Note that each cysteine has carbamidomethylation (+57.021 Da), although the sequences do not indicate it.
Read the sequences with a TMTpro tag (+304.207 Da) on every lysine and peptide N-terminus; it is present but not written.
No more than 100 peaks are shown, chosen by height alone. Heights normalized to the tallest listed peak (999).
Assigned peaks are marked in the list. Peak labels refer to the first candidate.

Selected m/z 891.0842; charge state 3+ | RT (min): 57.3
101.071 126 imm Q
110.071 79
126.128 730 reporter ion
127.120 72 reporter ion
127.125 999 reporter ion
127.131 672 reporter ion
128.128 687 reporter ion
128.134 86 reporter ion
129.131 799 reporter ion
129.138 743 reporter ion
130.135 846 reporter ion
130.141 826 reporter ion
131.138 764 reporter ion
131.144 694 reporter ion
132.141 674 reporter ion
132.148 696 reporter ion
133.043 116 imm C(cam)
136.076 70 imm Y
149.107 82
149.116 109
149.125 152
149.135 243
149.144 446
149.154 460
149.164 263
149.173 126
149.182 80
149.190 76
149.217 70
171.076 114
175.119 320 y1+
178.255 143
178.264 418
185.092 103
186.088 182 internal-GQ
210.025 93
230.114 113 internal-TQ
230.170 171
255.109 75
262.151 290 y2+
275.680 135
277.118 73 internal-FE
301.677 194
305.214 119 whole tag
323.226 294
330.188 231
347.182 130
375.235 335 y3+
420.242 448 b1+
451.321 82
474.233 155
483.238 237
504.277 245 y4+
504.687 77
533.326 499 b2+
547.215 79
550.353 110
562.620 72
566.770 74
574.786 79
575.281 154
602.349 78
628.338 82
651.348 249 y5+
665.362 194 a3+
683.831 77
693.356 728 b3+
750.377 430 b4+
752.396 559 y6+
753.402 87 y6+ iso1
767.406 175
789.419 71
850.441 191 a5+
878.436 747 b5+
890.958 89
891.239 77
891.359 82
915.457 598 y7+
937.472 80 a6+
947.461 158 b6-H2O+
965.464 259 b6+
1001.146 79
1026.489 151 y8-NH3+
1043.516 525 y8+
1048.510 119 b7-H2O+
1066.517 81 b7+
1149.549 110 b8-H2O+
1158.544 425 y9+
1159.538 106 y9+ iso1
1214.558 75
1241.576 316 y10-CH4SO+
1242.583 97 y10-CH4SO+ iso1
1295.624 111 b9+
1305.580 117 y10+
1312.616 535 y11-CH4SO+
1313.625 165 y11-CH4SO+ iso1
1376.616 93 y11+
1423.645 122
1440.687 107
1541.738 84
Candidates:
1. DLCGQSTTQAM(+15.99)DQYTFELSR [confident]
Chemical formula: C105[13C]7H176N28[15N]2O41S2 | Explained intensity: 75% | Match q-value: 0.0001 | Protein match: Vitamin D-binding protein (Gc, P21614) | Position in protein: 333-352 | Taxon: Mus musculus | Precursor neutral mass: 2670.231 Da

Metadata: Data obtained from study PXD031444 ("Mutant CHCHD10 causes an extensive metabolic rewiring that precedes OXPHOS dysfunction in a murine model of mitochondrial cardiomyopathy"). This one is from Mus musculus. Sample details: material: heart. The digestion used trypsin. Acquisition details: instrument Orbitrap Fusion Lumos, fragmentation HCD.